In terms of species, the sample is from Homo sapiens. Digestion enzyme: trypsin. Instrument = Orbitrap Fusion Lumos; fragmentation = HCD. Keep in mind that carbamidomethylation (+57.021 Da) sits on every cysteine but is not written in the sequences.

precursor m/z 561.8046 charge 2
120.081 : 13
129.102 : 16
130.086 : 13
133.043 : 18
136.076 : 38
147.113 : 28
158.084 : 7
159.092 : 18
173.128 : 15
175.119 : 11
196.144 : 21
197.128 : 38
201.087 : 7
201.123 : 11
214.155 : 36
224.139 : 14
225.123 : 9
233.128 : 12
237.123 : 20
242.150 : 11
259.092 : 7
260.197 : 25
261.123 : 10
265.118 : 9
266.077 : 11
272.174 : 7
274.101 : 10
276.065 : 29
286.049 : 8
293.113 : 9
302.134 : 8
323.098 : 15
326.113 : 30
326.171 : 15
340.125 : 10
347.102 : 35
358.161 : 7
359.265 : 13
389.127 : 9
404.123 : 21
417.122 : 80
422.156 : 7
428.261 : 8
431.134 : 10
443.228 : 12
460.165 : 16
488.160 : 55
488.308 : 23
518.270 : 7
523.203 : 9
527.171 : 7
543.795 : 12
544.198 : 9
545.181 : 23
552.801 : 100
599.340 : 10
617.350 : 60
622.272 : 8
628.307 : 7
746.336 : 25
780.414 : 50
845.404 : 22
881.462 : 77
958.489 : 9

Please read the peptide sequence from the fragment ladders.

The precursor ion (m/z 561.8046, charge 2+) has a neutral mass of 1121.595 Da.

The y series is read from the C-terminus and starts from water plus a proton (19.018):
y1 147.113: +128.095 = K
y2 260.197: +113.084 = L/I
y3 359.265: +99.068 = V
y4 488.308: +129.043 = E
y5 617.350: +129.042 = E
y6 780.414: +163.064 = Y
y7 881.462: +101.048 = T
From the last y ion to the intact peptide (MH+): 241.14 = perhaps L/I + Q (order unknown)

That gives [241.14]TYEEVLK; these steps do not settle the rest. Read L as L or I.

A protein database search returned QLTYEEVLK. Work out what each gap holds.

QL weighs 241.143, for the gap of 241.14.
Total: 1121.597 Da calculated, 1121.595 Da from the precursor.

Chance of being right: 99%
Fragment matches: precursor-H2O 2+ 552.80; y7 881.46; y5 617.35; y6 780.41; imm Y 136.08; a2 214.16; y1 147.11; y2 260.20; b6-H2O 746.34; y4 488.31; b7-H2O 845.40; internal-TY-CO 237.12; y1-H2O 129.10; b3-NH3 326.17; b2-H2O 224.14; y3 359.27; y1-NH3 130.09; b2 242.15; y5-H2O 599.34; internal-TYEE 523.20; b2-NH3 225.12; internal-YE 293.11; internal-TY 265.12; b8-H2O 958.49; internal-EEV 358.16; internal-YEE 422.16; internal-EE 259.09